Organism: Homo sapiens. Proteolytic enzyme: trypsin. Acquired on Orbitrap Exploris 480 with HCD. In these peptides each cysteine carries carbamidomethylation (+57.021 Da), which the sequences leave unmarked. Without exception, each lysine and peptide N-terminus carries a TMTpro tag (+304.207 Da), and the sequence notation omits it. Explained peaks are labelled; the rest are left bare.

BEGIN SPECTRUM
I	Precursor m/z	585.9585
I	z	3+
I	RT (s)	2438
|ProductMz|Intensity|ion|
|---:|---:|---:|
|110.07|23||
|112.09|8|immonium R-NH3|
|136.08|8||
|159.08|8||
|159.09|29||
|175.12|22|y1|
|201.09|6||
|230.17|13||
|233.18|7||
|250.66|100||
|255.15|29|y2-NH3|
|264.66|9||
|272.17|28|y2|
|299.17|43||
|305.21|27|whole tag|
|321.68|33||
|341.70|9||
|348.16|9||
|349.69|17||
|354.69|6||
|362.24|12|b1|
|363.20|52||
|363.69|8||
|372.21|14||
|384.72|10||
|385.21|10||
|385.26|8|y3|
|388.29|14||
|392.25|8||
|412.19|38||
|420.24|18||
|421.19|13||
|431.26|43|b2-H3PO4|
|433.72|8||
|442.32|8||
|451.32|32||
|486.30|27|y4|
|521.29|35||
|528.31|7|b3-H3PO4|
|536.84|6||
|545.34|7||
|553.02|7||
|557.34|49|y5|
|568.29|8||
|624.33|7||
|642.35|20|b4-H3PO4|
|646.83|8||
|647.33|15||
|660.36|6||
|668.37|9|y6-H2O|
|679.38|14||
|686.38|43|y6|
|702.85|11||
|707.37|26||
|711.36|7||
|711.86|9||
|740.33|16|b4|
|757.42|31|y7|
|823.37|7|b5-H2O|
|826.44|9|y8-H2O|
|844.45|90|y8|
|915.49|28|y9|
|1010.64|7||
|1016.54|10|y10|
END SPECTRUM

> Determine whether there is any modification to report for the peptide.
Yes, it has phosphorylation on S2.

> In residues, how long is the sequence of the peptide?
A total of 14 residues.

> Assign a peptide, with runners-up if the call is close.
{"GS[Phospho]PNTASAEATLPR": "firm"}

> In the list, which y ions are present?
y1, y2, y3, y4, y5, y6, y7, y8, y9 and y10.